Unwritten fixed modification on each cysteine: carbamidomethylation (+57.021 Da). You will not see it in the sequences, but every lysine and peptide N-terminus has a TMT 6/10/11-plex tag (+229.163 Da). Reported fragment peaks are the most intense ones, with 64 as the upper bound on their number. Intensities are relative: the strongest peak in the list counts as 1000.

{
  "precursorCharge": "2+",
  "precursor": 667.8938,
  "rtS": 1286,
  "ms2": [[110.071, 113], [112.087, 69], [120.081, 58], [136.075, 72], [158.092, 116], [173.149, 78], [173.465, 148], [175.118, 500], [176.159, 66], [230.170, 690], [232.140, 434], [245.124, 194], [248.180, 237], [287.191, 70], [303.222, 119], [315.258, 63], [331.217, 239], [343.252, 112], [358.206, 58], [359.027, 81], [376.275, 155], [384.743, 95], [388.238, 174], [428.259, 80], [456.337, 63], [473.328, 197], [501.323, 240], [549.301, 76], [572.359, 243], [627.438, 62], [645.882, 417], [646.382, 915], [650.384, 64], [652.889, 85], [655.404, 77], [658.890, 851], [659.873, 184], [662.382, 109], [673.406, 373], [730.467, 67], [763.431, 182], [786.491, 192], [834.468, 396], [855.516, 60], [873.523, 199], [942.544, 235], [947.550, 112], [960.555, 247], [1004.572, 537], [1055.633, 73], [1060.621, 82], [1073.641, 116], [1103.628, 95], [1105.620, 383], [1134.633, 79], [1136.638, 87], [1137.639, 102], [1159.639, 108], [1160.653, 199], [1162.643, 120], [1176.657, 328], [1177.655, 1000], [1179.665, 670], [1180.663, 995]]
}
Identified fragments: y1 +R = 175.118 | y5 = 549.301 | y6 +L = 662.382 | y7 +T = 763.431 | y8 +A = 834.468 | y9 +I = 947.550 | y10 +G = 1004.572 | b1 +T = 331.217 | b2 +G = 388.238 | b3 +I = 501.323 | b4 +A = 572.359 | b5 +T = 673.406 | b6 +L = 786.491 | b7 +S = 873.523 | b8 +S = 960.555 | b9 +L = 1073.641 | y1-17 = 158.092 | y2-17 = 245.124 | y3-17 = 358.206 | b7-18 = 855.516 | b8-18 = 942.544 | b9-18 = 1055.633 | a1 = 303.222 | a3 = 473.328 | precursor-18^2 = 658.890 | Imm-R-17 = 112.087 | intact tag = 230.170
Best hit: TGIATLSSLSR
How sure: 0.99
Other contenders: none found
Chemical formula: C54[13C]4H104N15[15N]O19
Explained intensity: 45%
Bonds covered: 10 of 10
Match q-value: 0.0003
Protein's organism: Chaetomium thermophilum
Observed mass: 1333.773 Da
Order taken from the database: none

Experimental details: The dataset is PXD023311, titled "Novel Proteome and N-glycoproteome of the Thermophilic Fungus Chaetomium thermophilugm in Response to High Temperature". The sample under study is from Thermochaetoides thermophila. The sample: strain: CGMCC 3.17990; material: mycelium; medium: CCM medium; time: 3 days growth; temperature: 30, 50 and 55 °C mixed in one TMT set; fraction: 13. enzyme=trypsin. Instrument: Q Exactive Plus (fragmentation by HCD).